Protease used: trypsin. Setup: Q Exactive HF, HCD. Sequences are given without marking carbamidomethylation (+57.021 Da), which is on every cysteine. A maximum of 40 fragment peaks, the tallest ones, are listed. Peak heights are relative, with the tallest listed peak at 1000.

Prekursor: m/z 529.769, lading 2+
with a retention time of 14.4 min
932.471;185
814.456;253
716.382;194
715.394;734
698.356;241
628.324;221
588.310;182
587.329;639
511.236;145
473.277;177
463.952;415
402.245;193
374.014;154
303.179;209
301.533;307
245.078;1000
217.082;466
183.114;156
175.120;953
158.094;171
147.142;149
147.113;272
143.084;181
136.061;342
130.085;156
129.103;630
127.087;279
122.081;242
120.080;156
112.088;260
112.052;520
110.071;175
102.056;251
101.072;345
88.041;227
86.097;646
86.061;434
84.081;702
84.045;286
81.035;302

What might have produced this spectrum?
1. DEVQNAVQR [0.99]

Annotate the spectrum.
84.045: immonium E-H2O
88.041: a1
101.072: immonium Q
102.056: immonium E
112.088: immonium R-NH3
158.094: y1-NH3
175.120: y1
217.082: a2
245.078: b2
303.179: y2
402.245: y3
587.329: y5
698.356: y6-NH3
715.394: y6
814.456: y7

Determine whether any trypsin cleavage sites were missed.
No.

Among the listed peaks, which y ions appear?
y1, y2, y3, y5, y6 and y7.